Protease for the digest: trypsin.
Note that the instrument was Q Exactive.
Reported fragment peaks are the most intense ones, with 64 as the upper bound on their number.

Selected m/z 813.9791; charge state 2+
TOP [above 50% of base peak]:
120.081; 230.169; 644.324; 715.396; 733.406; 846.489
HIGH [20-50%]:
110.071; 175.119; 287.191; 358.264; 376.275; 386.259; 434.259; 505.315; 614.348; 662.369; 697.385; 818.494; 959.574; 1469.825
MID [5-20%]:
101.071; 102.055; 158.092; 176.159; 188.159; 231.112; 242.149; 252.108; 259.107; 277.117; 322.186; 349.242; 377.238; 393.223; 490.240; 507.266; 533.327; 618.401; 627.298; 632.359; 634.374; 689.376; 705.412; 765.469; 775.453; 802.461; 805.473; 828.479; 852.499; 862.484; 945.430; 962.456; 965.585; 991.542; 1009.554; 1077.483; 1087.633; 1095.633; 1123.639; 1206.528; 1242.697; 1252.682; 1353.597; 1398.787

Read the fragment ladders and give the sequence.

With a charge of 2+, the precursor at m/z 813.9791 amounts to 1625.944 Da as a neutral molecule.

The y-ion series, read from the C-terminus, with a start of 19.018 (water plus a proton):
y1 376.275: +357.257 = K(+229.16)
y2 505.315: +129.040 = E
y3 618.401: +113.086 = L/I
y4 765.469: +147.068 = F
y5 852.499: +87.030 = S
y6 965.585: +113.086 = L/I
Gap between the last y ion and the whole peptide (MH+): 661.37 = an unassigned stretch

The b-ion series, read from the N-terminus, with a start of 1.007 (one proton):
b1 287.191: +286.184 = G with the terminal +229.16
b2 386.259: +99.068 = V
b3 533.327: +147.068 = F
b4 662.369: +129.042 = E
b5 775.453: +113.084 = L/I
b6 862.484: +87.031 = S
b7 1009.554: +147.070 = F
Taking water and the last b ion from MH+ leaves 599.39 = an unassigned stretch

Match = [TMT6plex]-GVFELSFIEK[TMT6plex], mass (calc.) = 1625.943 Da. The masses do not tell L from I, so that choice is not read from the ladders.

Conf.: 99%
Fragment ions: {"imm(E)": 102.055, "imm(F)": 120.081, "cleaved tag": 230.169, "b1": 287.191, "a2": 358.264, "y1": 376.275, "b2": 386.259, "y2": 505.315, "b3": 533.327, "y3": 618.401, "a4": 634.374, "b4": 662.369, "y4": 765.469, "b5": 775.453, "y5": 852.499, "b6": 862.484, "y6": 965.585, "b7-H2O": 991.542, "b7": 1009.554}